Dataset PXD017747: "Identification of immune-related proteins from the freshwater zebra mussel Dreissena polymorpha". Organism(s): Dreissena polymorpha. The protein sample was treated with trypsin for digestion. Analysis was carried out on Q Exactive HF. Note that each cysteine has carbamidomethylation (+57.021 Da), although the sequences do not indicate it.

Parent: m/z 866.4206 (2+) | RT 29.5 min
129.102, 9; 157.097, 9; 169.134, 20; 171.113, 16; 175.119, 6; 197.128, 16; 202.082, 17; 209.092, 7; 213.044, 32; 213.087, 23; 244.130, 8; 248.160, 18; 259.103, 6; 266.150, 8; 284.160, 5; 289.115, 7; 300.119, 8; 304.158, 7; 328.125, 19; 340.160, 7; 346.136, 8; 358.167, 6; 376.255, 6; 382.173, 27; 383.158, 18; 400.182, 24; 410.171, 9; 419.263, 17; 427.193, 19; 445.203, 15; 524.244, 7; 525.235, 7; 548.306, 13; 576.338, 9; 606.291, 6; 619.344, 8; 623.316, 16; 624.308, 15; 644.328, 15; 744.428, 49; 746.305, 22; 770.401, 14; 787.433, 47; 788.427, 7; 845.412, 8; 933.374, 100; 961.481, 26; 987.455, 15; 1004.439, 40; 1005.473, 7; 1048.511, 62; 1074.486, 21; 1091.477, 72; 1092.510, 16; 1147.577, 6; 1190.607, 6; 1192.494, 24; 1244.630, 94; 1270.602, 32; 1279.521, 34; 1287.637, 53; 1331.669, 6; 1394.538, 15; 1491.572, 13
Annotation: no assignments
Candidate sequences: not identified
Measured neutral mass: 1730.827 Da